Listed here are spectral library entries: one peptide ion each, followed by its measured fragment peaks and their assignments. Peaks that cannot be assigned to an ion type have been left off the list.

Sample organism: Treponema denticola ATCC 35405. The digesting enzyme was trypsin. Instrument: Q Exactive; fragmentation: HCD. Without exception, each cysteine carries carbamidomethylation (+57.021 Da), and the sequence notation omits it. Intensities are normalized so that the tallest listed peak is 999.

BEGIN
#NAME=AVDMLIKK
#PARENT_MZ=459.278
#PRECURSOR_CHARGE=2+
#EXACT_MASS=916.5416
       M/Z     Height        Ion
   129.102        536     y1-H2O
   130.086        192     y1-NH3
   143.118        999         a2
   147.113        137         y1
   171.113        205         b2
   187.108         26 internal-VD-CO
   215.103         41 internal-VD
   217.136         51 internal-ML-CO
   219.080        142 internal-DM-CO
   242.187        117 internal-IK
   245.132         77 internal-ML
   247.075        470 internal-DM
   257.198         79     y2-H2O
   258.181         20     y2-NH3
   275.208        310         y2
   286.140        130         b3
   360.159        397 internal-DML
   388.292        118         y3
   473.244         40 internal-DMLI
   501.377         74         y4
   632.418         88         y5
   747.445        202         y6
   846.515         20         y7
END
Posterior probability: 0.99